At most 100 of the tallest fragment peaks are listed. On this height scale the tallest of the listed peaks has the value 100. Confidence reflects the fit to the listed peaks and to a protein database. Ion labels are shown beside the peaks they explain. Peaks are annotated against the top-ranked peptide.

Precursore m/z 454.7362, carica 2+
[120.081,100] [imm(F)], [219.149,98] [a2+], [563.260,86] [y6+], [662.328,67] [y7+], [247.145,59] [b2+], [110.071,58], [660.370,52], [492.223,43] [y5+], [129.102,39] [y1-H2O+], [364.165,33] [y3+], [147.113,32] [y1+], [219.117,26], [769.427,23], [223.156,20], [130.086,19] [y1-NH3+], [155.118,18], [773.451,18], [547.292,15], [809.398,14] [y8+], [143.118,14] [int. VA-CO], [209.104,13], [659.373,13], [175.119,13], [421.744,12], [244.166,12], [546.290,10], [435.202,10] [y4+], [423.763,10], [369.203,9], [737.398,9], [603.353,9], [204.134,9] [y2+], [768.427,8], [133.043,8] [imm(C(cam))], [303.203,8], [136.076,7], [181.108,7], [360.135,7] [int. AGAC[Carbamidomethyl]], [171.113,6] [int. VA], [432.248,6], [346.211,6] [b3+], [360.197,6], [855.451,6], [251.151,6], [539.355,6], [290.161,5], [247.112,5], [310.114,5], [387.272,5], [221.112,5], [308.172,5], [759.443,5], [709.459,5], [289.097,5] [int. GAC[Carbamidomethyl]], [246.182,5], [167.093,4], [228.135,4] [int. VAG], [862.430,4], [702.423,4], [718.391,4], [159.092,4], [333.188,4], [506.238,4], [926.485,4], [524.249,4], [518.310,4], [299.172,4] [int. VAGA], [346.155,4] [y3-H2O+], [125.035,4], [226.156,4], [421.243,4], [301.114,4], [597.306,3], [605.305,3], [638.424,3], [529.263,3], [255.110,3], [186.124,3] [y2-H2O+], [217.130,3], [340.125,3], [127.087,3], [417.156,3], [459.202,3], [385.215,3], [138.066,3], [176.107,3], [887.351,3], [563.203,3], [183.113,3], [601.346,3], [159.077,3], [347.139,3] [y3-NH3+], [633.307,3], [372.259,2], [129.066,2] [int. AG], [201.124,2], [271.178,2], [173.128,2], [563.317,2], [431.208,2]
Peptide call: VFVAGAC[Carbamidomethyl]GK (confidence 0.99)
Molecular formula: C40H65N11O11S
Calculated mass: 907.4586 Da
Precursor error: -0.8 ppm
Cleavages seen: 8 of 8
Observed mass: 907.458 Da
Order taken from the database: none
Probable second peptide in the scan: VSDHAHLVEAMR (3+, m/z 455.56): y1+ 175.119, y4+ 506.238, y5+ 605.305, y6+ 718.391, y7+ 855.451, y8+ 926.485

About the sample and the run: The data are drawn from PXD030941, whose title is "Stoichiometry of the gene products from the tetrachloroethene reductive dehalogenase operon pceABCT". Sample: Dehalobacter restrictus. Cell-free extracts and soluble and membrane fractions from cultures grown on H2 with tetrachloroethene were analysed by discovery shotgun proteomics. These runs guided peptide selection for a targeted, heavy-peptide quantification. Cleaved with trypsin. Setup: Orbitrap Exploris 480, HCD.